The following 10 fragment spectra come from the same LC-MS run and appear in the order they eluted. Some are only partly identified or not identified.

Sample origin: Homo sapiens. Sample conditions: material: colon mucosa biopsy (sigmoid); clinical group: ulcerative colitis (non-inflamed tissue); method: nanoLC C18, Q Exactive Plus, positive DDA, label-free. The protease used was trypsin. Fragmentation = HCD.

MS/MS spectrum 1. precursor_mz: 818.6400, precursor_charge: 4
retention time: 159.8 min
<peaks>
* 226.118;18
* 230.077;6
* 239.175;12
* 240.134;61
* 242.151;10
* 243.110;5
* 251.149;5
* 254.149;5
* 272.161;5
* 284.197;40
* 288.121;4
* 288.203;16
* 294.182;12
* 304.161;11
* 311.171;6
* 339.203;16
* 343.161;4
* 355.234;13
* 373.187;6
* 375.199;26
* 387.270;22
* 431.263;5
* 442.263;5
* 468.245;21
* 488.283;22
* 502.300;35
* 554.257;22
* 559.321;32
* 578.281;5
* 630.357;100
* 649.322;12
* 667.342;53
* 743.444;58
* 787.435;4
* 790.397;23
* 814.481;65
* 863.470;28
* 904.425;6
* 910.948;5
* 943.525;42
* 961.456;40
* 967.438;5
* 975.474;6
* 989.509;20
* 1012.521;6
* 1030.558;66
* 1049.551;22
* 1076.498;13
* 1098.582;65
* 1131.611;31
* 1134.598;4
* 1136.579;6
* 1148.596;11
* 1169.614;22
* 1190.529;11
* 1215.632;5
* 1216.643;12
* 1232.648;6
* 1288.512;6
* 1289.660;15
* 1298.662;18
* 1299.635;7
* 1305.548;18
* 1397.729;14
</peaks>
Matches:
#1 AVLASMDNENMHTPDIGGQGTTSEAIQDVIR at M+1: 55%
#2 AVLASMDN[Deamidated]ENMHTPDIGGQGTTSEAIQDVIR: 15%
#3 AVLASMDNEN[Deamidated]MHTPDIGGQGTTSEAIQDVIR: 10%
#4 AVLASMDNENMHTPDIGGQ[Deamidated]GTTSEAIQDVIR: 5%
Fragment assignments for the first candidate: DN internal at 230.077, IQ internal at 242.151, GGQ internal at 243.110, LAS-18 internal at 254.149, LAS internal at 272.161, b3 at 284.197, SEA internal at 288.121, y2 at 288.203, QDV internal at 343.161, b4 at 355.234, y3 at 387.270, b5 at 442.263, y4 at 502.300, y5 at 630.357, y6 at 743.444, y7 at 814.481, y8 at 943.525, y9 at 1030.558, y10 at 1131.611, y11-17 at 1215.632, y11-17 13C at 1216.643, y11 at 1232.648, y12 at 1289.660
Probable co-eluting peptide: SDTLHLPVWVDNDGNC[Carbamidomethyl]AALAER (3+), giving y2 at 304.161, y3 at 375.199, y4 at 488.283, b5 at 554.257, y5 at 559.321, b6 at 667.342, y8 at 904.425, y9 at 961.456, y11 at 1190.529, y12 at 1305.548

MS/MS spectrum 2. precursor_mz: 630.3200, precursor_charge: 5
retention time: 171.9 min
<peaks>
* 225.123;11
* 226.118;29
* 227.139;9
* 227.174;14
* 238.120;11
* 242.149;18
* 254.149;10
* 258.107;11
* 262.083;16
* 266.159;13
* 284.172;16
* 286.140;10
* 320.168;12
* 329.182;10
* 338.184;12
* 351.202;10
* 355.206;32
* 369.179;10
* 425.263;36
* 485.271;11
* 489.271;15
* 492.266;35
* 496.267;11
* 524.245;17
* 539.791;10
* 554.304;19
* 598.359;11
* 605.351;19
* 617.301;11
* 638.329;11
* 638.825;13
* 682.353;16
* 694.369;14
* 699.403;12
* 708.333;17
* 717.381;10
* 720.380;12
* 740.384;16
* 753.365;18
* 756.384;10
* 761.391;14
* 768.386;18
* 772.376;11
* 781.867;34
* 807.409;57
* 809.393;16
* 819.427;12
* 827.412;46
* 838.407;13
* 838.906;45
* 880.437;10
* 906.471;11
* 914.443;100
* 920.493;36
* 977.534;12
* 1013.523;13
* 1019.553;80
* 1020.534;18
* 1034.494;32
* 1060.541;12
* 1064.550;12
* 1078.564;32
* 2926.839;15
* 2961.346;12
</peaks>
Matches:
#1 LTLSHPSDAPQIQEMKEDLVSSWEHIR at M+1: 60%
Fragment assignments: LSH internal at 338.184, y3 at 425.263, y4 at 554.304, y5 at 740.384, y6-18 at 809.393, y6 at 827.412, b16-17^2 at 880.437, y7 at 914.443, y8 at 1013.523

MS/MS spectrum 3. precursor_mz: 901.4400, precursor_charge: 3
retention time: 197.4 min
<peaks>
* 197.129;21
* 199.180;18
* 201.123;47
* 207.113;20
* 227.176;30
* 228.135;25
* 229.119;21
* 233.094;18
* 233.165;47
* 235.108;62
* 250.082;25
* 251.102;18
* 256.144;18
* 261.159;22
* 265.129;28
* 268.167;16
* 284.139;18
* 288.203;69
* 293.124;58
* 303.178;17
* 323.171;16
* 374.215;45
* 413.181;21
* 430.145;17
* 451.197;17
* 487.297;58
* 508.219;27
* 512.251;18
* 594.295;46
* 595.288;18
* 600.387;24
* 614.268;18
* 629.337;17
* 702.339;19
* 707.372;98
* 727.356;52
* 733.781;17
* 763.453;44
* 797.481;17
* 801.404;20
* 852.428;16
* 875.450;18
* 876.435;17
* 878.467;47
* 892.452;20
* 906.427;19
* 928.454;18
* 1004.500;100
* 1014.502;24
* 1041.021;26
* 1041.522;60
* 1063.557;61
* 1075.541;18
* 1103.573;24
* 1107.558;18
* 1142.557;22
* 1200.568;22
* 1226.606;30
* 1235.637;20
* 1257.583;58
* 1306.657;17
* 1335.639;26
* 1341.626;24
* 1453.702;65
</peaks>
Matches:
#1 DILDHLPAEVQEDYGQDYILAQR at M+1: 65%
#2 DILDHLPAEVQ[Deamidated]EDYGQDYILAQR: 25%
Either deamidation, or the instrument picked a heavier isotope.
Fragment assignments for the first candidate: a2 at 201.123, b2 at 229.119, y2 at 303.178, y3 at 374.215, y4 at 487.297, b5 at 594.295, y5 at 600.387, b6 at 707.372, y6 at 763.453, b8 at 875.450, y7 at 878.467, b9 at 1004.500, y9 at 1063.557, b10 at 1103.573, y10 at 1226.606, y11 at 1341.626

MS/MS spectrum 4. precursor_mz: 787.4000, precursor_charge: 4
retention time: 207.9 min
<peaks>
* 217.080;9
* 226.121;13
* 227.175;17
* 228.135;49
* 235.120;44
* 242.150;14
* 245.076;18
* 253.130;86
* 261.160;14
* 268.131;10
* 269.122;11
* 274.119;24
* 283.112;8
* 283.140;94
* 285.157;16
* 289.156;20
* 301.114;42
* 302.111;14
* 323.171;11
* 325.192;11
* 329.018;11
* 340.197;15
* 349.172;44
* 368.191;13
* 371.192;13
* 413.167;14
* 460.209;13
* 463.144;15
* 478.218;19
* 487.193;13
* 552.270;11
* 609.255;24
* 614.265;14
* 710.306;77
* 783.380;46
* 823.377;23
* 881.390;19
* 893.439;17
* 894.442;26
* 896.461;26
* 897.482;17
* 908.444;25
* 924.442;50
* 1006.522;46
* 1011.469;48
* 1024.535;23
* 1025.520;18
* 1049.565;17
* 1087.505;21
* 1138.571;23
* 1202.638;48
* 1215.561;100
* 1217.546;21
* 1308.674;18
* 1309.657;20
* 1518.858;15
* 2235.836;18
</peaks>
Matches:
#1 FQEHLQLQNLGINPANIGFSTLTMESDK at M+1: 85%
Modifications: none | Molecular formula: C138H217N37O45S
Fragment assignments: NPA internal at 283.140, NLG internal at 285.157, y3 at 349.172, y4-18 at 460.209, y4 at 478.218, y5 at 609.255, y6 at 710.306, b6 at 783.380, y7 at 823.377, b7 at 896.461, y8 at 924.442, b8-18 at 1006.522, y9 at 1011.469, b8 at 1024.535, b9 at 1138.571, y11 at 1215.561, b11 at 1308.674

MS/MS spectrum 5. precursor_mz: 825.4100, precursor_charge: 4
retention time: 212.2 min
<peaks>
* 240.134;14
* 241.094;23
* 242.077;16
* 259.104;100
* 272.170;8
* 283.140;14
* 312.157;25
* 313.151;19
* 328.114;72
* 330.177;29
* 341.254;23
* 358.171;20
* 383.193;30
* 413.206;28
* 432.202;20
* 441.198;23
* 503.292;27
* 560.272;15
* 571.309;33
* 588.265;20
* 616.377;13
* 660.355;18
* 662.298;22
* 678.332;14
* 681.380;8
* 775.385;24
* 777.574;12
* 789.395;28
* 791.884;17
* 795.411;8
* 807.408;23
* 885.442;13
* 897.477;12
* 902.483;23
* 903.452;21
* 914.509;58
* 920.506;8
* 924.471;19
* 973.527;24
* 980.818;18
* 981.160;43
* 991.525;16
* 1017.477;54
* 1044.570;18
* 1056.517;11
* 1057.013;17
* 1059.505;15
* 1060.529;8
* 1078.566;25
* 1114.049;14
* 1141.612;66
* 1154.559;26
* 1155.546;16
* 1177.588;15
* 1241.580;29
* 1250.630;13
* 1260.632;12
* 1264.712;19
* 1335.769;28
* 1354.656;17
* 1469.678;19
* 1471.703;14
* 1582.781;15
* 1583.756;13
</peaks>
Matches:
#1 NSGVPDDIFKLDDLSVLDLSHNQLTEC[Carbamidomethyl]PR at M+1: 90%
Modifications: carbamidomethylation on C27 | Molecular formula: C141H225N39O50S
Fragment assignments: b3-18 at 241.094, b3-17 at 242.077, b3 at 259.104, y2 at 272.170, VPD internal at 312.157, PDD internal at 328.114, a4 at 330.177, b4 at 358.171, y3 at 432.202, PDDI internal at 441.198, PDDIF internal at 588.265, y5 at 662.298, y6 at 775.385, y13^2 at 791.884, y7-18 at 885.442, y7 at 903.452, y25^3 at 980.818, y25^3 13C at 981.160, y8 at 1017.477, y18^2 at 1056.517, y18^2 13C at 1057.013, y9 at 1154.559, y10 at 1241.580, y21^2 at 1250.630, y11 at 1354.656, y12 at 1469.678, y13 at 1582.781, y28-17^2 at 1583.756

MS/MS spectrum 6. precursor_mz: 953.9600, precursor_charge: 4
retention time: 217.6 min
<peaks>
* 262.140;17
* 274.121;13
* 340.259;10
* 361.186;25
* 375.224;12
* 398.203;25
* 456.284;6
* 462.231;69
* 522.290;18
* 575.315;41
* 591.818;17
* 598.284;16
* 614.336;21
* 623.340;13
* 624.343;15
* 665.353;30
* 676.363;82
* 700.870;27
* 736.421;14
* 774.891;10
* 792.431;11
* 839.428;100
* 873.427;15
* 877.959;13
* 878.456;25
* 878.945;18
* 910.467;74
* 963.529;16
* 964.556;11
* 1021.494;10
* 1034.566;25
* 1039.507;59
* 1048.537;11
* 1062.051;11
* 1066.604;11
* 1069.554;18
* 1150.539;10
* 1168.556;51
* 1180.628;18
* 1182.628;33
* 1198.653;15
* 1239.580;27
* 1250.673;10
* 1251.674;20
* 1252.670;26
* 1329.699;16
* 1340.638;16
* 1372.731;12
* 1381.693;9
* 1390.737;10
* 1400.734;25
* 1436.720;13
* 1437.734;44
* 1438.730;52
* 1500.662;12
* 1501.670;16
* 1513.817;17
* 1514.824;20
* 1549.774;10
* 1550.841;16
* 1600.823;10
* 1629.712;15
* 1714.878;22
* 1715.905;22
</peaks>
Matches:
#1 AMASINERPVIFALSNPTAQAEC[Carbamidomethyl]TAEEAYTLTEGR at M+1: 35%
#2 AMASINERPVIFALSN[Deamidated]PTAQAEC[Carbamidomethyl]TAEEAYTLTEGR: 30%
#3 AMASINERPVIFALSNPTAQ[Deamidated]AEC[Carbamidomethyl]TAEEAYTLTEGR: 25%
Fragment assignments for the first candidate: b3 at 274.121, y3 at 361.186, PTAQ internal at 398.203, y4 at 462.231, y5 at 575.315, b11^2 at 591.818, PTAQAE internal at 598.284, b12^2 at 665.353, y6 at 676.363, b13^2 at 700.870, y7 at 839.428, b8 at 873.427, y8 at 910.467, y9-18 at 1021.494, y9 at 1039.507, b10 at 1069.554, y10-18 at 1150.539, y10 at 1168.556, b11 at 1182.628, y11 at 1239.580, b12 at 1329.699, y12 at 1340.638, b13 at 1400.734, y13 at 1500.662, y13 13C at 1501.670, b14 at 1513.817, b14 13C at 1514.824, y14 at 1629.712, b16 at 1714.878

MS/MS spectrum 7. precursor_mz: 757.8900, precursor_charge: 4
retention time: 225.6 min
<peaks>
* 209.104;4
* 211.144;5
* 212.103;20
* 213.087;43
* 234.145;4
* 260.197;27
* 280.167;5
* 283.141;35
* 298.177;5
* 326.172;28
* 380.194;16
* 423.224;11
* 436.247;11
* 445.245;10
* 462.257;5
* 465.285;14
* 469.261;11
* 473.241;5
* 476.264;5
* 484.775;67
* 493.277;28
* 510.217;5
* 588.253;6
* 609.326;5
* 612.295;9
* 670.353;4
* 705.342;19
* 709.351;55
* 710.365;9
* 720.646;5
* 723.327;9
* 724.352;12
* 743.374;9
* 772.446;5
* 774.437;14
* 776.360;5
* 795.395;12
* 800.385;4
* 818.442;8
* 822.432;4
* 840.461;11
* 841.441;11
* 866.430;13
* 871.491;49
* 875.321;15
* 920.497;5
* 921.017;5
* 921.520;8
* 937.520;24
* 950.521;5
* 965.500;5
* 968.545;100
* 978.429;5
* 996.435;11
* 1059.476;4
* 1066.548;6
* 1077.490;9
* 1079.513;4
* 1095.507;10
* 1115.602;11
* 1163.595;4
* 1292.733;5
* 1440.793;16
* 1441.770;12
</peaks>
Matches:
#1 TSSGGSFVASDVPNAPIPDLFPPGQITDLK at M+1: 85%
Modifications: none | Molecular formula: C136H211N33O45
Fragment assignments: y2 at 260.197, PNA internal at 283.141, IPD internal at 326.172, PNAP internal at 380.194, PIPD internal at 423.224, y8^2 at 436.247, PDLF internal at 473.241, y4 at 476.264, y9^2 at 484.775, PNAPI internal at 493.277, PGQITD internal at 612.295, b8 at 723.327, y7 at 774.437, b9-18 at 776.360, y8 at 871.491, y9-18 at 950.521, y9 at 968.545, b11-18 at 978.429, b11 at 996.435, b12-18 at 1077.490, b12 at 1095.507, y10 at 1115.602, y13 at 1440.793

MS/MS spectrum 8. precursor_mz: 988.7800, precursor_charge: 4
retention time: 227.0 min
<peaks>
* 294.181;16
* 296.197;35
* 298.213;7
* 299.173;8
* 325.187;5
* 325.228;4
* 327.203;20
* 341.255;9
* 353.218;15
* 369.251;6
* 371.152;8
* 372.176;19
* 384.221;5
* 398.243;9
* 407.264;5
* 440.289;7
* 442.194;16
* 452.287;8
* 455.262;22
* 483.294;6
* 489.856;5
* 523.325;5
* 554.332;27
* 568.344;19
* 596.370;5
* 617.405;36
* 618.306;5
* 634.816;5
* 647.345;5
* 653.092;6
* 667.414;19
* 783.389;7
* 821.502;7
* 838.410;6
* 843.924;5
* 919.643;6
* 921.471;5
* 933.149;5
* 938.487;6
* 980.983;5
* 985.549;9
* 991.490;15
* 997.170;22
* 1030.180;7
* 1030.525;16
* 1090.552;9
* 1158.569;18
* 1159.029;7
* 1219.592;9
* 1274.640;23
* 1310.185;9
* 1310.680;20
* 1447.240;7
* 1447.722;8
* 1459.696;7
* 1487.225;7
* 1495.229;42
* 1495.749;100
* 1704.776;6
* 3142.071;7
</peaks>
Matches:
#1 AIAIAAGVPVVPGTDAPITSLHEAHEFSNTYGFPIIFK at M+1: 90%
Modifications: none | Molecular formula: C185H280N44O52
Fragment assignments: y2 at 294.181, VPV internal at 296.197, IAI internal at 298.213, AAGV internal at 299.173, AGVP internal at 325.187, AIAA internal at 327.203, a4 at 341.255, GVPV internal at 353.218, b4 at 369.251, y3 at 407.264, b5 at 440.289, PGTDA internal at 442.194, b7 at 568.344, y5 at 617.405, b8 at 667.414, y7 at 821.502, y27^3 at 997.170, y28^3 at 1030.180, y22^2 at 1274.640, y23^2 at 1310.185, y23^2 13C at 1310.680, y27^2 at 1495.229

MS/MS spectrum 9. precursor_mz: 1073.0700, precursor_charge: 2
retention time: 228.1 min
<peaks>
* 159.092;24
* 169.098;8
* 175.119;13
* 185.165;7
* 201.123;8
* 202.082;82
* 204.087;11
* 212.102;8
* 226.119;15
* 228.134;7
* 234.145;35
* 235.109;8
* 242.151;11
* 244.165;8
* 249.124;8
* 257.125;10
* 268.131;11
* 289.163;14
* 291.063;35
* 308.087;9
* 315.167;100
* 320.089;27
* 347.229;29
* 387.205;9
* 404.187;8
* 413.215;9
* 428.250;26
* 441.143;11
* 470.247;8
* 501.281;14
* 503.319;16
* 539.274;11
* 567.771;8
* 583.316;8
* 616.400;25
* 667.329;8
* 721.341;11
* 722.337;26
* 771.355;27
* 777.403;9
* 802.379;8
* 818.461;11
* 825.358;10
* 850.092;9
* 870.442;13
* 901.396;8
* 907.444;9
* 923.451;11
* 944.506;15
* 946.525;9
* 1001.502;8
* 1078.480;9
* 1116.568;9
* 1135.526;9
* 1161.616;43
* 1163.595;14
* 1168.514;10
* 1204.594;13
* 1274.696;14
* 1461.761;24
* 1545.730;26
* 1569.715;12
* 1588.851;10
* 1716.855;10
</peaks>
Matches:
#1 SNLIQQWLSQQSDLGVISK at M+1: 90%
Modifications: none | Molecular formula: C94H154N26O31
Fragment assignments: imm W at 159.092, LS internal at 201.123, b2 at 202.082, NL internal at 228.134, y2 at 234.145, IQ internal at 242.151, QQ internal at 257.125, b3 at 315.167, y3 at 347.229, WLS internal at 387.205, b4 at 428.250, y5 at 503.319, y6 at 616.400, y8 at 818.461, b7 at 870.442, y9 at 946.525, y11 at 1161.616, y12 at 1274.696, y14 at 1588.851

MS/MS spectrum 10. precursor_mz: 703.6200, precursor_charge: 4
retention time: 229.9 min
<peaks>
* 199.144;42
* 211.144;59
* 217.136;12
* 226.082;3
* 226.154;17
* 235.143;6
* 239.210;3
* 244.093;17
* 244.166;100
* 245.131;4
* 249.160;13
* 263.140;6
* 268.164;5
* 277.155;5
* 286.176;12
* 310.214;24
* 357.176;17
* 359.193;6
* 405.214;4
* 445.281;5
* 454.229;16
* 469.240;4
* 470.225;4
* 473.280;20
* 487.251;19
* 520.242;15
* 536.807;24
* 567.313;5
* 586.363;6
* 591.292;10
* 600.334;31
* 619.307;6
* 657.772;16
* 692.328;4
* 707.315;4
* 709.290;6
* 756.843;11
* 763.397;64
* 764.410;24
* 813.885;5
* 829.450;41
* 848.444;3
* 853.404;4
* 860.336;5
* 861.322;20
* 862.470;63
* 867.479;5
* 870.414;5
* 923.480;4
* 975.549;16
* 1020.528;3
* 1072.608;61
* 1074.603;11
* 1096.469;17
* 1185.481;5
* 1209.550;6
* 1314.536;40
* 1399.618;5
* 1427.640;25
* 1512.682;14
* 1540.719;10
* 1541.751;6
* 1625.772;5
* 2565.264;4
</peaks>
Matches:
#1 VVSMDENFHPLNELIPLVYIQDPK at M+1: 90%
Modifications: none | Molecular formula: C129H200N30O38S
Fragment assignments: b2 at 199.144, PL internal at 211.144, EN-18 internal at 226.082, y2-18 at 226.154, VY-28 internal at 235.143, EN internal at 244.093, y2 at 244.166, YI-28 internal at 249.160, VY internal at 263.140, b3-18 at 268.164, YI internal at 277.155, b3 at 286.176, PLV internal at 310.214, LNE internal at 357.176, y3 at 359.193, YIQ internal at 405.214, PLNE internal at 454.229, y4-18 at 469.240, y4-17 at 470.225, y4 at 487.251, YIQD internal at 520.242, y9^2 at 536.807, PLNEL internal at 567.313, PLVYI internal at 586.363, y5 at 600.334, b12^2 at 692.328, b13^2 at 756.843, y6 at 763.397, y7 at 862.470, y8 at 975.549, y9 at 1072.608, b13 at 1512.682, b14 at 1625.772